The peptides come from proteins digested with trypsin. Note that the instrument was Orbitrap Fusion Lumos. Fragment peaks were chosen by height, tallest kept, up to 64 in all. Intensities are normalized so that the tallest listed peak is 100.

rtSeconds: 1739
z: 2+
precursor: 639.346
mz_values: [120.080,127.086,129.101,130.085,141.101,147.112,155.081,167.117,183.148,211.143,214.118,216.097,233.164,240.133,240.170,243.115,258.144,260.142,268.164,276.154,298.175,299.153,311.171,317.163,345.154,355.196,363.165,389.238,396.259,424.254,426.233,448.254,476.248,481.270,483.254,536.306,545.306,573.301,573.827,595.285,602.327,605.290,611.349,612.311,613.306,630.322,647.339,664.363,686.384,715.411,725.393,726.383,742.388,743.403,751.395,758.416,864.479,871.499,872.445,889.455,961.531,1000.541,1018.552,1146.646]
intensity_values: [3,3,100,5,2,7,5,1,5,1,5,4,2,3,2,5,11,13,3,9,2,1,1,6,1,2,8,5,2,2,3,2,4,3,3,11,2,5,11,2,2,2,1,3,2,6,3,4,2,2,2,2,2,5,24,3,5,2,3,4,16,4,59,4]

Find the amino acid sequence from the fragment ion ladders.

Taking the precursor at m/z 639.346 with its charge of 2+, we get a neutral mass of 1276.677 Da.

y series, read from the C-terminus, beginning at water plus a proton (19.018):
y1 147.112: +128.094 = K
y2 276.154: +129.042 = E
y3 389.238: +113.084 = L/I
y4 536.306: +147.068 = F
y5 664.363: +128.057 = Q
y6 751.395: +87.032 = S
y7 864.479: +113.084 = L/I
y8 961.531: +97.052 = P
y9 1018.552: +57.021 = G
y10 1146.646: +128.094 = K
From the last y ion up to MH+: 131.04 = M

b series, read from the N-terminus, starting from a proton (1.007):
b2 260.142: +259.135 = maybe K + M; order not shown
b3 317.163: +57.021 = G
b 742.388: +425.225 = a gap, left open
b 889.455: +147.067 = F
Last b ion to whole peptide (MH+, less water): 370.22 = a gap, left open

The peptide assignment is MKGPISQFIEK, for which the calculated mass is 1276.685 Da. The ladders do not distinguish L from I.

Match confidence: 0.99
Interpreted peaks:
* 120.080 = immonium F
* 127.086 = GP-28 internal
* 129.101 = y1-18
* 130.085 = y1-17
* 147.112 = y1
* 155.081 = GP internal
* 183.148 = PI-28 internal
* 211.143 = PI internal
* 216.097 = SQ internal
* 243.115 = b2-17
* 258.144 = y2-18
* 260.142 = b2
* 268.164 = GPI internal
* 276.154 = y2
* 298.175 = PIS internal
* 299.153 = b3-18
* 317.163 = b3
* 345.154 = SQF-18 internal
* 355.196 = GPIS internal
* 363.165 = SQF internal
* 389.238 = y3
* 396.259 = KGPI internal
* 426.233 = PISQ internal
* 476.248 = ISQF internal
* 481.270 = y8(2+)
* 536.306 = y4
* 573.301 = PISQF internal
* 573.827 = y10(2+)
* 647.339 = y5-17
* 664.363 = y5
* 686.384 = PISQFI internal
* 742.388 = b7
* 751.395 = y6
* 864.479 = y7
* 889.455 = b8
* 961.531 = y8
* 1000.541 = y9-18
* 1018.552 = y9
* 1146.646 = y10